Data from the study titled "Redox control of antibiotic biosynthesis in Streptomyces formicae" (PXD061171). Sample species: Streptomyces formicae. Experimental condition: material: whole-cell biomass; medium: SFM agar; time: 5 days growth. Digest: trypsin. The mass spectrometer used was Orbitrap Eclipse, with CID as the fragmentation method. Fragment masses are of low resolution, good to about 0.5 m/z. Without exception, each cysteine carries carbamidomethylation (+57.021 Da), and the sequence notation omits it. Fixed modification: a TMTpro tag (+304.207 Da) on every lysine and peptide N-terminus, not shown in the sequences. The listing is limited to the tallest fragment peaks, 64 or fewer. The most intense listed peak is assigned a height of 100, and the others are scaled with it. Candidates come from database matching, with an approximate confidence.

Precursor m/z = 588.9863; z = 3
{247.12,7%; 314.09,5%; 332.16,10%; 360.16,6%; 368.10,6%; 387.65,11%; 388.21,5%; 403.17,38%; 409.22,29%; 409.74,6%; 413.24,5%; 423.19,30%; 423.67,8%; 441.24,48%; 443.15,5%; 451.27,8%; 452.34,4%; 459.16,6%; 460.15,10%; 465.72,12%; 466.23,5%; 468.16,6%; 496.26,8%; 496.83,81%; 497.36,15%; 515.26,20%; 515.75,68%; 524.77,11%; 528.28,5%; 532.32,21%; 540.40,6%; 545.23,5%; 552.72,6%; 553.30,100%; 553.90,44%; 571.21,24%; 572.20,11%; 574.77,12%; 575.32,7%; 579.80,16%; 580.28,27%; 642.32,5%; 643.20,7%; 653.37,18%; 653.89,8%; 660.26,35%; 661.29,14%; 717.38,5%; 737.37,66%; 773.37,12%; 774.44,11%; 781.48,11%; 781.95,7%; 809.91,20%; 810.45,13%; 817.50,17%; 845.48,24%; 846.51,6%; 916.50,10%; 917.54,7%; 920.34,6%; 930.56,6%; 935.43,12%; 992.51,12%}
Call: QDLLAFLAEQQGQ [very likely, 90%]
Modified residues: only the fixed ones | Matched intensity: 38% | Backbone bonds with an ion: 7 of 12 | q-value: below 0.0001 | Protein: Cystathionine beta-synthase (KY5_3275c, A0A291Q9Y4) | Species: Streptomyces formicae | Measured neutral mass: 1763.937 Da
Explained peaks: y3-H2O (314.09), y3 (332.16), y4-NH3 (443.15), y4 (460.15), b6 2+ (496.83), b7 2+ (553.30), y5-H2O (571.21), b8-H2O 2+ (579.80), b9 2+ (653.37), y6 (660.26), b10 2+ (717.38), y7 (773.37), b11 2+ (781.48), b12 2+ (809.91), a5 (817.50), b5 (845.48), b5 M+1 (846.51), y8 (920.34), b6 (992.51)